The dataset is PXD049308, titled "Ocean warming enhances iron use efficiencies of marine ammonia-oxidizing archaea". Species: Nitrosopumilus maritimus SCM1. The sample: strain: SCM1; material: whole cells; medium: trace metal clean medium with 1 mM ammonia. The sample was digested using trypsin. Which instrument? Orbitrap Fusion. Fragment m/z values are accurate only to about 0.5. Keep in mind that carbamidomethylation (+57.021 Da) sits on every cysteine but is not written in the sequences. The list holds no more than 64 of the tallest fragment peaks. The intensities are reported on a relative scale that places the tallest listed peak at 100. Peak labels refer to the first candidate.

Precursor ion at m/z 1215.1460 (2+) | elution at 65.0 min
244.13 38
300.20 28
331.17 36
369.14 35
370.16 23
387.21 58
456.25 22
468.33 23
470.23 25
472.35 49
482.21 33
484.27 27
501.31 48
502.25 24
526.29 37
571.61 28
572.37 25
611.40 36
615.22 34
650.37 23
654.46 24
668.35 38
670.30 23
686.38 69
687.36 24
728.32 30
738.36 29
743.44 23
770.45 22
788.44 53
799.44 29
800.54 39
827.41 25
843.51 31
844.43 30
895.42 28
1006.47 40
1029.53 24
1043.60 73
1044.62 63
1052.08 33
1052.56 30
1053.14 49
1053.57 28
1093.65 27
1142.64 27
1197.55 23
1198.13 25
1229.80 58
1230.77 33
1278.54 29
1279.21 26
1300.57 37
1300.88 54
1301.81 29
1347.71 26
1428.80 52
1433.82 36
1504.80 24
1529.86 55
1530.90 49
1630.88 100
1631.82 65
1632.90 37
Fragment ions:
244.13 → y(2)
331.17 → y(3)
501.31 → y(5)
572.37 → y(6)
788.44 → y(8)
1043.60 → y(11)
1142.64 → y(12)
1229.80 → y(13)
615.22 → y(13) 2+
1300.88 → y(14)
1428.80 → y(15)
1529.86 → y(16)
1630.88 → y(17)
300.20 → b(3)
387.21 → b(4)
686.38 → b(7)
799.44 → b(8)
484.27 → y(5)-NH3
770.45 → y(8)-H2O
369.14 → b(4)-H2O
482.21 → b(5)-H2O
668.35 → b(7)-H2O
472.35 → a(5)
687.36 → b(7) 13C
1230.77 → y(13) 13C
1301.81 → y(14) 13C
1530.90 → y(16) 13C
1631.82 → y(17) 13C
Top candidate: LADSIADITTQASVAAIESAGISPK
Probability correct: 99%
Other candidates: none found
Modified residues: none; Molecular formula: C104H177N27O39; Intensity explained: 53%; Bonds covered: 15 of 24; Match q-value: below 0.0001; Residues the ladder does not order: L1-D3, I5-D7, A15-I17, E18-S19, G21-I22, P24-K25